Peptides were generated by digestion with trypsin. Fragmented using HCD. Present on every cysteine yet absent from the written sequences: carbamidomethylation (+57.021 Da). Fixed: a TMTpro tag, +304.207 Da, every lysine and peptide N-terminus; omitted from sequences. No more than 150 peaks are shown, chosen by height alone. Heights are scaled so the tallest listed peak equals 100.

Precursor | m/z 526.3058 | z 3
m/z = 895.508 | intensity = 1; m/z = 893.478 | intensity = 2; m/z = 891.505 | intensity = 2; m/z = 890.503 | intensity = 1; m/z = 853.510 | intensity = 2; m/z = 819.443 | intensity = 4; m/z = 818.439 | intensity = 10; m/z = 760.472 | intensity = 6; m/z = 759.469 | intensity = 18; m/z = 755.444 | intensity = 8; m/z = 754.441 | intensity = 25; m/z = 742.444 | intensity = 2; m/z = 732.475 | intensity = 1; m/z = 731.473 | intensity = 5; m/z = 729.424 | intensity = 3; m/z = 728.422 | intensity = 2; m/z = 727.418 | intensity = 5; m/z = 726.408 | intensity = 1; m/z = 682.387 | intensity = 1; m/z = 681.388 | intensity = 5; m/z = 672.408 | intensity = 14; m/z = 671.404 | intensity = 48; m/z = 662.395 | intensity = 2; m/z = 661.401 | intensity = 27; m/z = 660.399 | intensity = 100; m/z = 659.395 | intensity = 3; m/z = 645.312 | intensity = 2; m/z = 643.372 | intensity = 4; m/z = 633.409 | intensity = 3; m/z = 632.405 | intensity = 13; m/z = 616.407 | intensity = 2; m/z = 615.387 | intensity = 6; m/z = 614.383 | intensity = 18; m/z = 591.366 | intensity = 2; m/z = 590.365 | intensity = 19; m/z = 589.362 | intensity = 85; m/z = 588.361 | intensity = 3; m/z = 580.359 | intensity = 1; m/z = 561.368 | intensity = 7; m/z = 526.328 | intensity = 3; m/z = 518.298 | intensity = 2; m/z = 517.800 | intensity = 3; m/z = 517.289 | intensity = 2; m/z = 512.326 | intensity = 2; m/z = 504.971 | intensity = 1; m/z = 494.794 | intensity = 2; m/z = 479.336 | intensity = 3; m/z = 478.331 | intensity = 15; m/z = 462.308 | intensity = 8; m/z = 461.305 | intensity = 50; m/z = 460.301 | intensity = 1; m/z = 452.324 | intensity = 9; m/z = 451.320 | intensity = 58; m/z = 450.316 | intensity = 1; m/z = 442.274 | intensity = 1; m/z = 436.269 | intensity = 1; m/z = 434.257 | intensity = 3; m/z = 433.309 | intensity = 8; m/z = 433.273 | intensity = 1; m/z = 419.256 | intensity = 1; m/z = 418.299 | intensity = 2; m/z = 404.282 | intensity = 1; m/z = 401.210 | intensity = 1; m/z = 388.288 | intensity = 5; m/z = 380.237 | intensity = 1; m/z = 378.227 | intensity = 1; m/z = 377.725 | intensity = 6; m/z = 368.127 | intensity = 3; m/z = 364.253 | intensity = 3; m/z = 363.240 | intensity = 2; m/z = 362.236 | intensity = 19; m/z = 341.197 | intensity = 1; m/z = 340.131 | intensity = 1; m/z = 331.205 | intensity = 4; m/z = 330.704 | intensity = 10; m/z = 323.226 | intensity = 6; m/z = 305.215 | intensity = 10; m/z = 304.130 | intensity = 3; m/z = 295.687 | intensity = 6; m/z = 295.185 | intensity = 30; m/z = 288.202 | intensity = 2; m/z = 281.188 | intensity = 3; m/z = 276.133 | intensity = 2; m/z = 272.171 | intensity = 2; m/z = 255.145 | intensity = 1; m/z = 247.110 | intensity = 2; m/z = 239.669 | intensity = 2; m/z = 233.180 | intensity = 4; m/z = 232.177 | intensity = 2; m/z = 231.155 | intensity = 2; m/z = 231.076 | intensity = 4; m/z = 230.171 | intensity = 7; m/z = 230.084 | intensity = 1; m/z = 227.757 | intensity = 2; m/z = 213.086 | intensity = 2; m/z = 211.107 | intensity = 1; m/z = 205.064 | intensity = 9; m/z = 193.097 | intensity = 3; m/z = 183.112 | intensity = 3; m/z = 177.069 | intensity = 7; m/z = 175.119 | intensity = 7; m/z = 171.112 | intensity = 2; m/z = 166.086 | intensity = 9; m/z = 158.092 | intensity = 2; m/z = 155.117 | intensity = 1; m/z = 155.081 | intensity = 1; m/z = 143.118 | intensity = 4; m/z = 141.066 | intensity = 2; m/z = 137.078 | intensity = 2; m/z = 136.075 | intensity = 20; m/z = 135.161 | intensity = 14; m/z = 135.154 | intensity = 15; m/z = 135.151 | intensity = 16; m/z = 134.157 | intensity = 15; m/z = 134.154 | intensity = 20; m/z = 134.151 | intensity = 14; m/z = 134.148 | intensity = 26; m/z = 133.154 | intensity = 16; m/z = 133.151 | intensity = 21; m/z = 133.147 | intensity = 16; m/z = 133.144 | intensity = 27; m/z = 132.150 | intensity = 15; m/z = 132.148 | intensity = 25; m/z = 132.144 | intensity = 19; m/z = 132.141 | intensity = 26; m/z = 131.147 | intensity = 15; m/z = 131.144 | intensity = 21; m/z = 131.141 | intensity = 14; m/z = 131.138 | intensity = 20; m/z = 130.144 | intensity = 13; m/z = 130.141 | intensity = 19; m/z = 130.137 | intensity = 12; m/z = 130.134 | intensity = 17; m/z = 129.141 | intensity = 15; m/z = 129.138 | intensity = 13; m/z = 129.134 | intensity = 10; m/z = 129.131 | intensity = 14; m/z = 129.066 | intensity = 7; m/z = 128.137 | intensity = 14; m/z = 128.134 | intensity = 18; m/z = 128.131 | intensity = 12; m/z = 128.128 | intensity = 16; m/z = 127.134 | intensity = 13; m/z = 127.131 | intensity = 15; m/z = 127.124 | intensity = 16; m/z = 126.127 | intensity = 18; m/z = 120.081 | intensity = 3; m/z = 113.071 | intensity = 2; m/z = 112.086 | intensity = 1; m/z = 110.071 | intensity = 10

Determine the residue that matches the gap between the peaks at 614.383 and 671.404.
Here the gap is 57.021, a match for glycine (G) with its residue mass of 57.021.

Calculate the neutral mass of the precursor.
1575.896 Da, which is the difference m/z − 1.00728 multiplied by 3.

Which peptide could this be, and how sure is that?
#1 GVQAVM[Oxidation]GYK	99%

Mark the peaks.
126.127 reporter
127.124 reporter
127.131 reporter
127.134 reporter
128.128 reporter
128.131 reporter
128.134 reporter
128.137 reporter
129.131 reporter
129.134 reporter
129.138 reporter
129.141 reporter
130.134 reporter
130.137 reporter
130.141 reporter
130.144 reporter
131.138 reporter
131.141 reporter
131.144 reporter
131.147 reporter
132.141 reporter
132.144 reporter
132.148 reporter
132.150 reporter
133.144 reporter
133.147 reporter
133.151 reporter
133.154 reporter
134.148 reporter
134.151 reporter
134.154 reporter
134.157 reporter
135.151 reporter
135.154 reporter
135.161 reporter
136.075 Imm-Y
137.078 Imm-Y M+1
143.118 int. AV-CO
171.112 int. AV
177.069 int. M[Oxidation]G-CO
205.064 int. M[Oxidation]G
247.110 int. VM[Oxidation]
304.130 int. VM[Oxidation]G
305.215 cleaved tag
362.236 b1
363.240 b1 M+1
368.127 int. M[Oxidation]GY
401.210 y4-NH3++
433.309 a2
451.320 y1
452.324 y1 M+1
461.305 b2
462.308 b2 M+1
504.971 parent-CH4SO+++
561.368 a3
589.362 b3
590.365 b3 M+1
591.366 b3 M+2
614.383 y2
615.387 y2 M+1
632.405 a4
633.409 a4 M+1
643.372 b4-NH3
660.399 b4
661.401 b4 M+1
671.404 y3
672.408 y3 M+1
731.473 a5
732.475 a5 M+1
742.444 b5-NH3
754.441 y4-CH4SO
755.444 y4-CH4SO M+1
759.469 b5
760.472 b5 M+1
818.439 y4
819.443 y4 M+1
853.510 y5-CH4SO

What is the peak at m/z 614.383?
m/z 614.383 is labelled y2, which refers to the last 2 residues (YK), charge 1+.

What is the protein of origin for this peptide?
Large subunit GTPase 1 homolog (LSG1, Q9H089), residues 608 to 616.